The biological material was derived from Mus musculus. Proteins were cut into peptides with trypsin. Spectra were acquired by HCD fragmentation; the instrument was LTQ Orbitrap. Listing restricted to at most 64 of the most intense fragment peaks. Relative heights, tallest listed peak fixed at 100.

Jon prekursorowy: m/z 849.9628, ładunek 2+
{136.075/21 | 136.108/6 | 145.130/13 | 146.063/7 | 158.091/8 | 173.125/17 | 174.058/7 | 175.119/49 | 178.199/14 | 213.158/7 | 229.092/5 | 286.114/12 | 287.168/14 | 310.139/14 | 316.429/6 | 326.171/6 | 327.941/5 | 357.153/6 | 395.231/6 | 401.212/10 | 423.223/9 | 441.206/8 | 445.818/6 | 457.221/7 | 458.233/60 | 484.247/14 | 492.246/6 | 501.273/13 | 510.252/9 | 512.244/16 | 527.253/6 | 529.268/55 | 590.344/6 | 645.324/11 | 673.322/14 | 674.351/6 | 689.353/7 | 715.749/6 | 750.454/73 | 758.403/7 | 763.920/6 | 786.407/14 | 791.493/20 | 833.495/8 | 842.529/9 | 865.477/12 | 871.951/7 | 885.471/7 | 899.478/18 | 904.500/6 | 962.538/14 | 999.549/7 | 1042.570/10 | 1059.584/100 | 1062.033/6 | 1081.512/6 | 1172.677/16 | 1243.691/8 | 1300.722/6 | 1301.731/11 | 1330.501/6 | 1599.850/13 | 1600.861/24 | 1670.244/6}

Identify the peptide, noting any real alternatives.
[Dimethyl]-AANNGALPPDLSYIVR - 90%

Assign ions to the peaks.
136.075 [Imm-Y] | 158.091 [y1-NH3] | 175.119 [y1] | 286.114 [internal-NNG] | 310.139 [internal-PPD] | 326.171 [internal-PDL] | 357.153 [internal-ANNG] | 423.223 [internal-LPPD] | 527.253 [b6] | 673.322 [internal-PPDLSY] | 689.353 [internal-PDLSYI] | 750.454 [y6] | 865.477 [y7] | 962.538 [y8] | 1042.570 [y9-NH3] | 1059.584 [y9] | 1172.677 [y10] | 1243.691 [y11] | 1300.722 [y12] | 1599.850 [y15] | 1600.861 [y15+i]

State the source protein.
Cytochrome c1, heme protein, mitochondrial (Cyc1, Q9D0M3), residues 187 to 202.

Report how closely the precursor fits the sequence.
Compared with the calculated m/z (849.9623), the error amounts to +0.6 ppm.

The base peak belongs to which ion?
For m/z 1059.584, the assignment is y9: the last 9 residues (PPDLSYIVR), charge 1+.